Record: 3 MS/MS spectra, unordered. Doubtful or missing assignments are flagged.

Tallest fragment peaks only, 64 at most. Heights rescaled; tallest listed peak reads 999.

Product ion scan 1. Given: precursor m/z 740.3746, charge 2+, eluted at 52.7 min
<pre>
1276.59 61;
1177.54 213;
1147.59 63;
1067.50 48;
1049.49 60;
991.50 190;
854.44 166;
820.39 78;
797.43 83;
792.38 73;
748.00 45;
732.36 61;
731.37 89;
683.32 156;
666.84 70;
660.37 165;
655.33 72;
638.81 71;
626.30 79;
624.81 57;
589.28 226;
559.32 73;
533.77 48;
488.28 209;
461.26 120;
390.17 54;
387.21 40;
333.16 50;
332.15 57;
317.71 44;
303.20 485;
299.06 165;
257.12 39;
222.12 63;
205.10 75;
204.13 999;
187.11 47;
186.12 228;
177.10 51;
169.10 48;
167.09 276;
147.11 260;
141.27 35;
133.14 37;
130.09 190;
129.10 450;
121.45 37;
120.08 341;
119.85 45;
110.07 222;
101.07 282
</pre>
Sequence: FGQGVHH(+57.02)TAGQVGK
Conf.: about even, 60%
Other contenders: FGQGVH(+57.02)HTAGQVGK (less likely, 15%)
What each peak is, assuming the first: y1 (147.11); y2 (204.13); y3 (303.20); y5 (488.28); y6 (559.32); y7 (660.37); y8 (854.44); y9 (991.50); y11 (1147.59); y13++ (666.84); b2 (205.10); b3 (333.16); b4 (390.17); b6 (626.30); b7 (820.39); b10 (1049.49); b11 (1177.54); b11++ (589.28); b12++ (638.81); y1-H2O (129.10); y1-NH3 (130.09); y2-H2O (186.12); y2-NH3 (187.11); a2 (177.10); p-H2O++ (731.37); internal AGQ (257.12); internal HH(+57.02) (332.15); Imm-Q (101.07); Imm-H (110.07); Imm-F (120.08)

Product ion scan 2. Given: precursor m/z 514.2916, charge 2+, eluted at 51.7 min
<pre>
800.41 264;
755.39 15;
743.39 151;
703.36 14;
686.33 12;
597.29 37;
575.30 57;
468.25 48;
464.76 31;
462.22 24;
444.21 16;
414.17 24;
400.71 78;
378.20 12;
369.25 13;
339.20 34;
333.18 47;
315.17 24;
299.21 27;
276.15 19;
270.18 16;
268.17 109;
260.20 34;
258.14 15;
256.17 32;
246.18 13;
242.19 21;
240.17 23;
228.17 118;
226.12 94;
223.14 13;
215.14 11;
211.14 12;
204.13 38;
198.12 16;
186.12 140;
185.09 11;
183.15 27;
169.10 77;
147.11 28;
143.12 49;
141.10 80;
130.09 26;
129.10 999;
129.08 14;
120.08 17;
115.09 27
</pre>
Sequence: VKPQLEE(+57.02)K
Conf.: about even, 50%
Other contenders: VKPQLE(+57.02)EK (less likely, 20%)
What each peak is, assuming the first: y1 (147.11); y2 (333.18); y3 (462.22); y4 (575.30); y5 (703.36); y6 (800.41); y6++ (400.71); y7++ (464.76); b2 (228.17); y1-H2O (129.10); y1-NH3 (130.09); y2-H2O (315.17); y3-H2O (444.21); y5-NH3 (686.33); b2-NH3 (211.14); b6-H2O++ (339.20); internal PQLE (468.25)

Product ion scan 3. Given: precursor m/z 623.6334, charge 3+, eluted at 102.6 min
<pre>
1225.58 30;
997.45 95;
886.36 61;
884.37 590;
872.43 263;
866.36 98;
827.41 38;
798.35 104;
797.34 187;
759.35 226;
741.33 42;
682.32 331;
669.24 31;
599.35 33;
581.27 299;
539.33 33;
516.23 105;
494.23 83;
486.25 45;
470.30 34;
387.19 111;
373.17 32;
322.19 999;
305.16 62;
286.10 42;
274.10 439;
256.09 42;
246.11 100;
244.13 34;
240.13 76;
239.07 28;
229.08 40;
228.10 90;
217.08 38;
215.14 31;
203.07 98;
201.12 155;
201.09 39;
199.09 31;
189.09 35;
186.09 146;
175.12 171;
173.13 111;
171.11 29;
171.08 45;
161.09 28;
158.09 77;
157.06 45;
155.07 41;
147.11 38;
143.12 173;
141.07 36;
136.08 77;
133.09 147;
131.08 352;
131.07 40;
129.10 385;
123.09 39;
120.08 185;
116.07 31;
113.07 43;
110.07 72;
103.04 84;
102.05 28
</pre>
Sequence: (+57.02)-TDLEKDIISDTSGDFR
Conf.: more likely than not, 75%
What each peak is: y1 (175.12); y2 (322.19); y4 (494.23); y5 (581.27); y6 (682.32); y7 (797.34); y8 (884.37); b2 (274.10); b3 (387.19); b4 (516.23); b6 (759.35); b7 (872.43); y1-NH3 (158.09); y2-NH3 (305.16); y8-H2O (866.36); b2-H2O (256.09); b6-H2O (741.33); a1 (131.08); a2 (246.11); internal TS-CO (161.09); internal TS-H2O (171.08); internal IS-CO (173.13); internal TS (189.09); internal IS (201.12); internal SD (203.07); internal DT (217.08); internal KD (244.13); internal EKD (373.17); internal DLEK (486.25); Imm-E (102.05); Imm-F (120.08)

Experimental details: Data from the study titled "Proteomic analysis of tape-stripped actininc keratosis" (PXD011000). The analysed material came from Homo sapiens. Conditions of this sample: material: tape-stripped skin stratum corneum; clinical group: actinic keratosis. The digesting enzyme was trypsin. Instrument and fragmentation method: Q Exactive, HCD.